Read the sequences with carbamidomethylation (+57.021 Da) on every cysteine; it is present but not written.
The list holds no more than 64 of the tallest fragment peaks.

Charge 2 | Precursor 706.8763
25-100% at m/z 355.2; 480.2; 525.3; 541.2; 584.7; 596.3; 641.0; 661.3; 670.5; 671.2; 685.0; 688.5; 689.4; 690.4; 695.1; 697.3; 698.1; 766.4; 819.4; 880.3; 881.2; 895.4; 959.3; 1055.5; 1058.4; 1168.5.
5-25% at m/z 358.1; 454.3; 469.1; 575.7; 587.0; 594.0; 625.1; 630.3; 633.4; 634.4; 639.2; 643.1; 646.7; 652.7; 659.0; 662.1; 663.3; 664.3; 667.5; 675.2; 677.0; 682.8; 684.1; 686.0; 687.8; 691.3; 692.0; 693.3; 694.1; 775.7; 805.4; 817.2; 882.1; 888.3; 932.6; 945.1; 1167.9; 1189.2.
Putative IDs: {"MLLCEAVAAVMAK(+6)": "very high"}
Modified residues: a heavy SILAC label on K13
Mass error: +3.4 ppm
Bonds covered: 8 of 12
Protein match: Arginine--tRNA ligase, cytoplasmic (Rars1, Q9D0I9)
Location: 635-647
Residues the ladder does not order: M1-L2, A6-V7, M11-K13
Peak assignments: y3 (355.2), b3 (358.1), y4 (454.3), y5 (525.3), y11(2+) (584.7), y6 (596.3), y8 (766.4), b7 (817.2), b8 (888.3), y9 (895.4), b9 (959.3), y10 (1055.5), b10 (1058.4), y11 (1168.5)

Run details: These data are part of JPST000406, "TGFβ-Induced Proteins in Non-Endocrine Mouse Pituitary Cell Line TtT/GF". The sample was taken from Mus musculus. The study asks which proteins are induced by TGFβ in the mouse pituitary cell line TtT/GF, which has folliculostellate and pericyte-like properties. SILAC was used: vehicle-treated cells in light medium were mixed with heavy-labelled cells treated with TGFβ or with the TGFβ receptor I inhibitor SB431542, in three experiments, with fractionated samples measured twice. Recorded for this sample: strain: TtT/GF; material: cultured cells; silac mix: vehicle (light) and SB431542 TGFβ receptor I inhibitor (heavy); fraction: fraction 10. Digested with trypsin. Instrument for these spectra: LTQ Orbitrap. The fragment scans are low resolution (about ±0.5 m/z).